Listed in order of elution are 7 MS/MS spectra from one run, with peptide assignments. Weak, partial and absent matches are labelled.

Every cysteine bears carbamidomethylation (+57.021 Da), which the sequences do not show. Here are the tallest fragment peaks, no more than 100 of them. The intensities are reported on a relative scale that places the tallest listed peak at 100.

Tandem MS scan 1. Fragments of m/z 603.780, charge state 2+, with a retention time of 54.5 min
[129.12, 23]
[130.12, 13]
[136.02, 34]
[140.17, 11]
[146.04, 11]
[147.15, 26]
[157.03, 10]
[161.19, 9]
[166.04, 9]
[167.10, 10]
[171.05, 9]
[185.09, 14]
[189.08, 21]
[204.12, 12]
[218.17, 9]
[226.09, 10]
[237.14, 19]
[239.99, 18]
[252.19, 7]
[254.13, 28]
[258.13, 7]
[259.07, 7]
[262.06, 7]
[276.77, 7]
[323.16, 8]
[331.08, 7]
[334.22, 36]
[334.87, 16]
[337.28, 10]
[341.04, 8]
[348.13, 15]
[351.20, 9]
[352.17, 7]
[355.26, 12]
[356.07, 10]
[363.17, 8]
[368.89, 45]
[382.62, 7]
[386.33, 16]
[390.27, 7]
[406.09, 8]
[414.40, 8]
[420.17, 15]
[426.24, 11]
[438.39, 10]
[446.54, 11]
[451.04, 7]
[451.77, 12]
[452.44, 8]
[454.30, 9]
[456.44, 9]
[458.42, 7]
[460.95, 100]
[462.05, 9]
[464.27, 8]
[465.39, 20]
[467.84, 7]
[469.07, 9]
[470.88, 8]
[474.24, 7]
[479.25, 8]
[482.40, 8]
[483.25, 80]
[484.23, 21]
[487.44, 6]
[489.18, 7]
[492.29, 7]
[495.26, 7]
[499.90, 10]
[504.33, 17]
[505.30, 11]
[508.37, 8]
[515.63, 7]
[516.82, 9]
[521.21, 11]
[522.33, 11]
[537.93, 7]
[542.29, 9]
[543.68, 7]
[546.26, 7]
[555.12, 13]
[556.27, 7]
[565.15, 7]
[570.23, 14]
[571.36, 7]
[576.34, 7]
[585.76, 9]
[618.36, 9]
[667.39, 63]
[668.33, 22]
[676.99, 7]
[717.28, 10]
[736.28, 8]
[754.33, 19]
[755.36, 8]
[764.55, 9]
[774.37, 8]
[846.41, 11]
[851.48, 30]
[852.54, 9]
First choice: TSS[Phospho]PSPSPPAAK
Confidence: 95%
Share of listed intensity explained: 44% | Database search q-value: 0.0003 | From protein: Ubiquitin carboxyl-terminal hydrolase 3 (UBP3, Q01477) | Precursor neutral mass: 1205.545 Da | Residues the ladder does not order: T1-S2, P9-A10
Matched peaks: {"147.15": "y_1", "218.17": "y_2", "386.33": "y_4", "483.25": "y_5", "570.23": "y_6", "667.39": "y_7", "334.22": "y_7(2+)", "754.33": "y_8", "851.48": "y_9", "426.24": "y_9(2+)", "189.08": "b_2", "356.07": "b_3", "129.12": "y_1-18", "368.89": "y_8-18(2+)", "460.95": "y_10-98(2+)", "171.05": "b_2-18", "258.13": "b_3-98", "355.26": "b_4-98", "161.19": "a_2", "484.23": "y_5 isotope", "571.36": "y_6 isotope", "668.33": "y_7 isotope", "755.36": "y_8 isotope", "852.54": "y_9 isotope"}

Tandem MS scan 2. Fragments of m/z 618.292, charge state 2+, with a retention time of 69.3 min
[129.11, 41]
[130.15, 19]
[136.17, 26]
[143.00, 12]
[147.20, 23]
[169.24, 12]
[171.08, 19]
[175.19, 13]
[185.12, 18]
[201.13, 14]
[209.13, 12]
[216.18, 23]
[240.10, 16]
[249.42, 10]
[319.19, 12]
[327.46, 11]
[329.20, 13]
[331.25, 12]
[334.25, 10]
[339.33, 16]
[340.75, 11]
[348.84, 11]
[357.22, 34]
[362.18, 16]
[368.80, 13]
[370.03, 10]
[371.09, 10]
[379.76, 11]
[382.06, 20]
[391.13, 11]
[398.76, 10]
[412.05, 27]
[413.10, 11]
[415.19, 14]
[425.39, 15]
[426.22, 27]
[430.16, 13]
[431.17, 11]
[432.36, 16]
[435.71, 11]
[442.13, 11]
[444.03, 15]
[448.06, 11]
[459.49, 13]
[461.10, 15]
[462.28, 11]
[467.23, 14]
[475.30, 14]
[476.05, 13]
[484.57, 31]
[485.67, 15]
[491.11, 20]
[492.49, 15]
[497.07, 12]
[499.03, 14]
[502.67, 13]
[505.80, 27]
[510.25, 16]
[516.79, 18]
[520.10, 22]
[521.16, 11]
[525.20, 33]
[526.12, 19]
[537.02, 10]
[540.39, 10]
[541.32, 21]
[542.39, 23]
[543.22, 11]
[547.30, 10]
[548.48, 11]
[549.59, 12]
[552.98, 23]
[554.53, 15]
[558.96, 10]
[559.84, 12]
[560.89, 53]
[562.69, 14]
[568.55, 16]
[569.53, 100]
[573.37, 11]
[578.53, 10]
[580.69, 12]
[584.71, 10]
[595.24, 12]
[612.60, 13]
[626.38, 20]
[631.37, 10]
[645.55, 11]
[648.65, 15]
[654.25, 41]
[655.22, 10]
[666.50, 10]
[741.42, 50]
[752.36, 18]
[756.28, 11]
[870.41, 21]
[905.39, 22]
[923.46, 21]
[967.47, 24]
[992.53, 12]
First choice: ST[Phospho]PNTNPSPLK
Confidence: 70%
Alternative assignments: S[Phospho]TPNTNPSPLK (30%)
Too few site-determining ions to place the modification firmly.
From protein: Mediator of RNA polymerase II transcription subunit 15 (GAL11, P19659) | Precursor neutral mass: 1234.569 Da
Matched peaks, taking the likeliest candidate: {"147.20": "y_1", "357.22": "y_3", "541.32": "y_5", "870.41": "y_8", "967.47": "y_9", "484.57": "y_9(2+)", "129.11": "y_1-18", "426.22": "y_4-18", "171.08": "b_2-98", "382.06": "b_4-98", "569.53": "precursor-98(2+)"}

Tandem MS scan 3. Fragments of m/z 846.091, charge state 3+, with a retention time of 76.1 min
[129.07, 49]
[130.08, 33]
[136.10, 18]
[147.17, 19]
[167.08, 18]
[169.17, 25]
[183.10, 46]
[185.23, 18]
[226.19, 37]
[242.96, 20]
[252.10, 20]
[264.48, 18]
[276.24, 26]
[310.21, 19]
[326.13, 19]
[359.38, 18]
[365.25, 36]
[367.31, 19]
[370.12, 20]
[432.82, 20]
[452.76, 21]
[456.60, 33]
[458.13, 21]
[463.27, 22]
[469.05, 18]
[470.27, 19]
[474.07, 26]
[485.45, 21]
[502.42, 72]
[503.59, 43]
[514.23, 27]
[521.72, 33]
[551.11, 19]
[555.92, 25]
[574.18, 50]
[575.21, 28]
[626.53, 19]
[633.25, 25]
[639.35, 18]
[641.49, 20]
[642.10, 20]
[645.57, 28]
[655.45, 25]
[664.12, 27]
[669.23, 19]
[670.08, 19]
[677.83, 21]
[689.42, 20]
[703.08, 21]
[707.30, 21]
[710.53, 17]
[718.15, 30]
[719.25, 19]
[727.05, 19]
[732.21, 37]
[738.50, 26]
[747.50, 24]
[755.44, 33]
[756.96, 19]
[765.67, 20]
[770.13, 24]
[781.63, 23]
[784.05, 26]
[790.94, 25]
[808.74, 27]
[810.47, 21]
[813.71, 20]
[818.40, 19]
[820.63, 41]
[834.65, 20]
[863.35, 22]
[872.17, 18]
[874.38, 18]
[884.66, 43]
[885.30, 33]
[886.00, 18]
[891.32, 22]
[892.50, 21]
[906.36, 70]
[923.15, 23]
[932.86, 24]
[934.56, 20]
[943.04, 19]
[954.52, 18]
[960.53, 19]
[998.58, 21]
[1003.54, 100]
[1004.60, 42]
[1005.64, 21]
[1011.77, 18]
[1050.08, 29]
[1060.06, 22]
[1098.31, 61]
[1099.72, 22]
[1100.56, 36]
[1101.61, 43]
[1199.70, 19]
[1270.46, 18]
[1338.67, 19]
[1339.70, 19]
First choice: KFQAVPKPTS[Phospho]NASPPPASSGFNAR
Confidence: 45%
Alternative assignments: KFQAVPKPTSNAS[Phospho]PPPASSGFNAR (30%); KFQAVPKPT[Phospho]SNASPPPASSGFNAR (25%)
Too few site-determining ions to place the modification firmly.
From protein: Protein BUR2 (BUR2, Q05949) | Precursor neutral mass: 2535.251 Da
Matched peaks, taking the likeliest candidate: {"738.50": "y_7", "906.36": "y_9", "1003.54": "y_10", "502.42": "y_10(2+)", "1100.56": "y_11", "276.24": "b_2", "574.18": "b_5", "633.25": "y_6-18", "884.66": "y_18-98(2+)", "626.53": "b_12-98(2+)", "1338.67": "b_13-98", "820.63": "y_16(2+) or y_17-98(2+)", "813.71": "precursor-98(3+)", "1004.60": "y_10 isotope", "1339.70": "b_13-98 isotope"}

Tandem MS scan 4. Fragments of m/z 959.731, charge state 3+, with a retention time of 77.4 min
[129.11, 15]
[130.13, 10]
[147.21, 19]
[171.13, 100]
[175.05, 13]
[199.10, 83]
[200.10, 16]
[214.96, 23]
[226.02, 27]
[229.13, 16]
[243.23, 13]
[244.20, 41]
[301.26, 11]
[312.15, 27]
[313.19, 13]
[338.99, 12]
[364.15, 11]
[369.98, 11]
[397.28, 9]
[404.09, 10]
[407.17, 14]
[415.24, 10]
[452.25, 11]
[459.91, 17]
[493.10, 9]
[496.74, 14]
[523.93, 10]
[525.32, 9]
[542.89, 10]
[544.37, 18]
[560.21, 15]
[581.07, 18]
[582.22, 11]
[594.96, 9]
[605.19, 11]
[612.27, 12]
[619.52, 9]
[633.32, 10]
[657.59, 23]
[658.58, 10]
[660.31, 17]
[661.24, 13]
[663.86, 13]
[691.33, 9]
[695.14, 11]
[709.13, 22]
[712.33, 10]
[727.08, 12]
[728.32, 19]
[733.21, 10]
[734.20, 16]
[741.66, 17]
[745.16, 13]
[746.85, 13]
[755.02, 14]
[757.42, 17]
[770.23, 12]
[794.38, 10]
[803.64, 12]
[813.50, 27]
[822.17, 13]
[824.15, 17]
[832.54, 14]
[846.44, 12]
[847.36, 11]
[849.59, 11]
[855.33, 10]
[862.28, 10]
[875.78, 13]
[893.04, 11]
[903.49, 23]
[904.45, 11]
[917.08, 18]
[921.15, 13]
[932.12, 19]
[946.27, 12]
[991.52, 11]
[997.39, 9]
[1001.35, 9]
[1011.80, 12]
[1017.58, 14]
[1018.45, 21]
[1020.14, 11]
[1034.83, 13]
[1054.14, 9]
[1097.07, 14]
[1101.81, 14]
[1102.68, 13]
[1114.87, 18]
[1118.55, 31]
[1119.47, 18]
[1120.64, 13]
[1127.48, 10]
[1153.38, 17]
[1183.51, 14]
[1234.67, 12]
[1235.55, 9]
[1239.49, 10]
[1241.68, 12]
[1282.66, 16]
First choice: VVIESNNSDDES[Phospho]M[Oxidation]QDTNGTSNHYPK
Confidence: 35%
Alternative assignments: VVIESNNS[Phospho]DDESM[Oxidation]QDTNGTSNHYPK (30%); VVIES[Phospho]NNSDDESM[Oxidation]QDTNGTSNHYPK (30%)
Too few site-determining ions to place the modification firmly.
From protein: Tyrosine-protein phosphatase CDC14 (CDC14, Q00684) | Precursor neutral mass: 2876.171 Da
Matched peaks, taking the likeliest candidate: {"147.21": "y_1", "244.20": "y_2", "407.17": "y_3", "544.37": "y_4", "846.44": "y_7", "903.49": "y_8", "1017.58": "y_9", "1118.55": "y_10", "755.02": "y_13(2+)", "199.10": "b_2", "129.11": "y_1-18", "728.32": "y_6-17", "1234.67": "y_22-98(2+)", "171.13": "a_2", "904.45": "y_8 isotope", "1119.47": "y_10 isotope"}

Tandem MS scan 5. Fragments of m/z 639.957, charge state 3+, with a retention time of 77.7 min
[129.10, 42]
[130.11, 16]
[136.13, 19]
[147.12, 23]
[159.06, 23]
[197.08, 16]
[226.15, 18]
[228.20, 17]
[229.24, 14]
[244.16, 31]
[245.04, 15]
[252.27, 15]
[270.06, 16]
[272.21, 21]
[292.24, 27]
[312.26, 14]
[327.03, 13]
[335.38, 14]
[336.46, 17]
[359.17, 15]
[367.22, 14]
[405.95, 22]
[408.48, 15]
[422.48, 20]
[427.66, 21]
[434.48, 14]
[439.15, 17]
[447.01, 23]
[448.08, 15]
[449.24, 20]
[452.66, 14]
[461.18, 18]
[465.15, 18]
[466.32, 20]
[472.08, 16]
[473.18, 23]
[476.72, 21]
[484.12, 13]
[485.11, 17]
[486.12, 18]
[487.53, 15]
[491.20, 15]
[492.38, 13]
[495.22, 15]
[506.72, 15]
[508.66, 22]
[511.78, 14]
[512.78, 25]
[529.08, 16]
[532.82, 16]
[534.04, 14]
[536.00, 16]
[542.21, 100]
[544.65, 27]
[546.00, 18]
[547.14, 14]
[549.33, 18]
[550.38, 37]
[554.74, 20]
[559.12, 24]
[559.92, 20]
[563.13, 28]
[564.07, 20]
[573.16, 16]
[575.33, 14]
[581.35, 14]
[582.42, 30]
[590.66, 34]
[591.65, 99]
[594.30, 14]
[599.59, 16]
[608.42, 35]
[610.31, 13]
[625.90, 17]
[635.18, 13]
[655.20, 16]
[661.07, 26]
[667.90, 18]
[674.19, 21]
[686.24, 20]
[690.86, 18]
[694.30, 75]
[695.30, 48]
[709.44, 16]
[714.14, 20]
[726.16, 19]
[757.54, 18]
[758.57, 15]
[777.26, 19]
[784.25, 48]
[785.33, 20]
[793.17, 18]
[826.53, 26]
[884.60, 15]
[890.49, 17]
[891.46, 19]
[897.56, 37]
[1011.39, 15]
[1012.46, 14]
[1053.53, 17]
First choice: RST[Phospho]TEELNNVMNNTSK
Confidence: 40%
Alternative assignments: RS[Phospho]TTEELNNVMNNTSK (35%); RSTT[Phospho]EELNNVMNNTSK (25%)
Too few site-determining ions to place the modification firmly.
From protein: Altered inheritance of mitochondria protein 21 (AIM21, P40563) | Precursor neutral mass: 1916.849 Da
Matched peaks, taking the likeliest candidate: {"147.12": "y_1", "449.24": "y_4", "694.30": "y_6", "244.16": "b_2", "655.20": "b_5", "784.25": "b_6", "897.56": "b_7", "1011.39": "b_8", "226.15": "b_2-18", "129.10": "a_1 or y_1-18", "785.33": "b_6 isotope"}

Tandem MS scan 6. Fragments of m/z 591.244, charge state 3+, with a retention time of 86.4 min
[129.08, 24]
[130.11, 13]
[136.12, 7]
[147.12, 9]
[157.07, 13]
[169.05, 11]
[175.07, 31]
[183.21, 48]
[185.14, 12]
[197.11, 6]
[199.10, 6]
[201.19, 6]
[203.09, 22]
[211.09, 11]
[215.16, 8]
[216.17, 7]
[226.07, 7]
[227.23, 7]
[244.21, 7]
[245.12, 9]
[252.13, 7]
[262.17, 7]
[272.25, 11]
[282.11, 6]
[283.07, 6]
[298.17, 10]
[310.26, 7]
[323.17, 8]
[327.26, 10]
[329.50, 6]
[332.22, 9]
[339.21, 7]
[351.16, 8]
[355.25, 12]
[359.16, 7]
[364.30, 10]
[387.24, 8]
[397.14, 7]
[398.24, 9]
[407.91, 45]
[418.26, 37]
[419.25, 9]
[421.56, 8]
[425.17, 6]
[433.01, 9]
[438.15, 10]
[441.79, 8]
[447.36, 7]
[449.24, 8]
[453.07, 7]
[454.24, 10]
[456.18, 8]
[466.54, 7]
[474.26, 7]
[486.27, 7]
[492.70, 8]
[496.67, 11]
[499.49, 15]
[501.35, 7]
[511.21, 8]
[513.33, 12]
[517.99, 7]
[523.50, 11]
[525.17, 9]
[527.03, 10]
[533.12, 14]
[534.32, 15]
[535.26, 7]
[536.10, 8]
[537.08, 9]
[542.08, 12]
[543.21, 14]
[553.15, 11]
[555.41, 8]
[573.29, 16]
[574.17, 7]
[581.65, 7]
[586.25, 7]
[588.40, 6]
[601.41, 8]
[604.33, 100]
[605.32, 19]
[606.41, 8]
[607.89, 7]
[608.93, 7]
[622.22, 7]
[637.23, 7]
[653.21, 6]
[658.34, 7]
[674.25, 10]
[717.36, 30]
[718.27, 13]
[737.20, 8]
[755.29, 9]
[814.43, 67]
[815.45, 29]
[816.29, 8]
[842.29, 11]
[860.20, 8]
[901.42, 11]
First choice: DSSDEASVS[Phospho]PIADNER
Confidence: 60%
Alternative assignments: DSSDEAS[Phospho]VSPIADNER (35%)
Too few site-determining ions to place the modification firmly.
From protein: Vacuolar protein 8 (VAC8, P39968) | Precursor neutral mass: 1770.710 Da
Matched peaks, taking the likeliest candidate: {"418.26": "y_3", "533.12": "y_4", "604.33": "y_5", "717.36": "y_6", "814.43": "y_7", "407.91": "y_7(2+)", "203.09": "b_2", "534.32": "b_5", "586.25": "y_5-18", "674.25": "b_7-18", "262.17": "a_3", "175.07": "y_1 or a_2", "419.25": "y_3 isotope", "718.27": "y_6 isotope", "815.45": "y_7 isotope"}

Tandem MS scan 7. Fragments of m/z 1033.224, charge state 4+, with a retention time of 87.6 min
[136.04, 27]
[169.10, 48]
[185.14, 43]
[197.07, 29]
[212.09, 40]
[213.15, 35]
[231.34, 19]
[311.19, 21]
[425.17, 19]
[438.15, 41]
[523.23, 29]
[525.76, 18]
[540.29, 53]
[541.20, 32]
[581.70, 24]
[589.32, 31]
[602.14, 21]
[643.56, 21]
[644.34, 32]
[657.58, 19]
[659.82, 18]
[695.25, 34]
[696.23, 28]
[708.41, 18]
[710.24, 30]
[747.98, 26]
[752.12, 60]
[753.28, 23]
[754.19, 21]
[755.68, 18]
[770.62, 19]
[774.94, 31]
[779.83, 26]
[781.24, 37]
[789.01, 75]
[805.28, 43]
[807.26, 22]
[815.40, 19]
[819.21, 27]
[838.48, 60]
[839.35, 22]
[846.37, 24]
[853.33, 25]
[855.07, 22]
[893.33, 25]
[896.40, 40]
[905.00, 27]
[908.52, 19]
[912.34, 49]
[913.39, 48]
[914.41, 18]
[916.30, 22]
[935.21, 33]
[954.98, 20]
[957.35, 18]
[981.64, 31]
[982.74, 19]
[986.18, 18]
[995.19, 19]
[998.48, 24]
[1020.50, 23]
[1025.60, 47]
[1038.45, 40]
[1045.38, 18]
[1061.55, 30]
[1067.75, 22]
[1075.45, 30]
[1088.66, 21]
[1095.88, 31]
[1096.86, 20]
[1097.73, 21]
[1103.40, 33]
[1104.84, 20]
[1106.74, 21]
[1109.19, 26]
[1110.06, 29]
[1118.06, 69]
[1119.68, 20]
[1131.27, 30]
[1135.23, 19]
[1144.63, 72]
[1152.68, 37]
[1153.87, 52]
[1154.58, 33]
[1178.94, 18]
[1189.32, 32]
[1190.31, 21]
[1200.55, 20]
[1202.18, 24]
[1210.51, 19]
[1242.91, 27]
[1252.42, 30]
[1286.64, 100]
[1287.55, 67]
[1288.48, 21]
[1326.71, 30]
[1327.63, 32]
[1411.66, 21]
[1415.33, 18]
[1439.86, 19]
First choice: LNSEGRPVGDATELHVGGNGDGTAPVNNDPNYCGPCYGAK
Confidence: 99%
Share of listed intensity explained: 28% | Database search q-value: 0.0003 | From protein: ER-derived vesicles protein ERV46 (ERV46, P39727) | Precursor neutral mass: 4128.867 Da | Residues the ladder does not order: L1-V8, G9-D10, A11-E13, G17-D21, G22-V26, N27-D29, P35-C36, Y37-K40
Matched peaks: {"438.15": "y_4", "695.25": "y_6", "752.12": "y_7", "912.34": "y_8", "1075.45": "y_9", "1189.32": "y_10", "1286.64": "y_11", "815.40": "y_14(2+)", "853.33": "b_8", "1025.60": "b_10", "1326.71": "b_13", "1439.86": "b_14", "789.01": "b_15(2+)", "838.48": "b_16(2+)", "1038.45": "b_21(2+)", "893.33": "b_9-17", "1411.66": "a_14", "136.04": "immonium Y", "753.28": "y_7 isotope", "1190.31": "y_10 isotope", "1287.55": "y_11 isotope"}

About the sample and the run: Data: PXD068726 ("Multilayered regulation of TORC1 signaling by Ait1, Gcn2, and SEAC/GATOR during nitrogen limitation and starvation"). The sample was prepared from Saccharomyces cerevisiae. Proteins were cut into peptides with trypsin. Mass spectrometer: Orbitrap Fusion Lumos. The fragment scans are low resolution (about ±0.5 m/z).